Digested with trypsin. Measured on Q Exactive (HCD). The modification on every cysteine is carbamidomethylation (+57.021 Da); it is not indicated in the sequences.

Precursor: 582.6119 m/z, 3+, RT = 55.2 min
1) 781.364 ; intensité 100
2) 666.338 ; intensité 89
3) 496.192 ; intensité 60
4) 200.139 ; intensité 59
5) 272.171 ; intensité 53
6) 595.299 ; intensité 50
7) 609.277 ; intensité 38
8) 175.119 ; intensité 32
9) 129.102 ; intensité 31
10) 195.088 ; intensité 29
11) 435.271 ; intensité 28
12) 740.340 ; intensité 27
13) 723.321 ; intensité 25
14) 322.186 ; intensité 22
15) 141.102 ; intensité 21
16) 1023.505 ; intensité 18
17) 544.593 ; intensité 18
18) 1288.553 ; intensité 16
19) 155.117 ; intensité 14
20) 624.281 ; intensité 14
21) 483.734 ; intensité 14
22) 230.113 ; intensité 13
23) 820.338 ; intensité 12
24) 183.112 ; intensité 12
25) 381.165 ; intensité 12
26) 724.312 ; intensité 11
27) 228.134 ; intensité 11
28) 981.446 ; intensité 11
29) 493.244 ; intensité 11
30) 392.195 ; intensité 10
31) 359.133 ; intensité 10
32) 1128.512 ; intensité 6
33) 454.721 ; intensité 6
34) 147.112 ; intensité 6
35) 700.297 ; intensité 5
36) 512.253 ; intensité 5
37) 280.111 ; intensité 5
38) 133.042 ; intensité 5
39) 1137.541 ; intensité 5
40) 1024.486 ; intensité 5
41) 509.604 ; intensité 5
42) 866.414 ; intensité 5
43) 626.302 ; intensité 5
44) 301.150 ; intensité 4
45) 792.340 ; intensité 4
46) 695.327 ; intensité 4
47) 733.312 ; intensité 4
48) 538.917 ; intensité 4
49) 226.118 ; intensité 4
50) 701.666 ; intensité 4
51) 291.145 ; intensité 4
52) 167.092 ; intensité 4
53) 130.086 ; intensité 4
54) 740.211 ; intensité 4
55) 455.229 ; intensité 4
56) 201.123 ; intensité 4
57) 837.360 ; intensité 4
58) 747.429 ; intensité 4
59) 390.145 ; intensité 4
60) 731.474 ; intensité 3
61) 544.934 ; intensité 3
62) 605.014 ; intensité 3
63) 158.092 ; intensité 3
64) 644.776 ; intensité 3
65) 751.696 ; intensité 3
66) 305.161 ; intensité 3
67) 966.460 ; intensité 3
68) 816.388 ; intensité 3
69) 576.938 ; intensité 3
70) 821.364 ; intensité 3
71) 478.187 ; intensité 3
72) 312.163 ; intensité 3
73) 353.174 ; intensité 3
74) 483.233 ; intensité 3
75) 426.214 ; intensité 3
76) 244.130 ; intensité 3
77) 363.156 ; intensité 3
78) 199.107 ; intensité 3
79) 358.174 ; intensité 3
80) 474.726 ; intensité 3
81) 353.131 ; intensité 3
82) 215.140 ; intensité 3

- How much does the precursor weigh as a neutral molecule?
  Evaluating 3 × (m/z − 1.00728) gives 1744.814 Da.

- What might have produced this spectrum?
  HGWDINK[GG]DACLFR (very high)

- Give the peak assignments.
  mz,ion
175.119,y1
322.186,y2
435.271,y3
595.299,y4
666.338,y5
781.364,y6
1023.505,y7
512.253,y7++
1137.541,y8
195.088,b2
381.165,b3
496.192,b4
609.277,b5
723.321,b6
483.233,b7++
158.092,y1-NH3
305.161,y2-NH3
363.156,b3-H2O
478.187,b4-H2O
474.726,b7-NH3++
167.092,a2
353.174,a3
695.327,a6
576.938,prec-NH3+++
200.139,int IN-CO
228.134,int IN
358.174,int K[GG]D
359.133,int GWD
133.042,C(cam) immonium

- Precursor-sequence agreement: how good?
  The error is +2.0 ppm relative to the theoretical m/z of 582.6107.

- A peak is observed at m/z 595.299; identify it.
  You are looking at y4 at m/z 595.299, which corresponds to the last 4 residues (CLFR), charge 1+.